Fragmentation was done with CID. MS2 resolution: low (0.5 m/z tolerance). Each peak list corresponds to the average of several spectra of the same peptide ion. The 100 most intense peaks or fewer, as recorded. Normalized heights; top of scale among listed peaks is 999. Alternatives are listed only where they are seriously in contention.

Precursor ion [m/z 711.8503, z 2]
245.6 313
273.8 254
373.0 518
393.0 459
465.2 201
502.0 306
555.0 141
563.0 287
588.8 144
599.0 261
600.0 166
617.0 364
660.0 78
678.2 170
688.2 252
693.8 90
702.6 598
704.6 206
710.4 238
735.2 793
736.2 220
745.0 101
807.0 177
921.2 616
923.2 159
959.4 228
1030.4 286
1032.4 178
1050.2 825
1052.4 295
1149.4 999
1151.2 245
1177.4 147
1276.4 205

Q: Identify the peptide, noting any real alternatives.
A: C(+57.02)LVEDAGDVAFVK (near certain, 99%)

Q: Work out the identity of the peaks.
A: b(2) at 273.8, b(3) at 373.0, y(3) at 393.0, b(4) at 502.0, y(5) at 563.0, b(5)-H2O at 599.0, b(5) at 617.0, y(6) at 678.2, b(6) at 688.2, precursor-H2O 2+ at 702.6, y(7) at 735.2, y(7) 13C at 736.2, b(7) at 745.0, y(9) at 921.2, b(9) at 959.4, b(10) at 1030.4, y(10)-H2O at 1032.4, y(10) at 1050.2, y(11) at 1149.4, b(11) at 1177.4, b(12) at 1276.4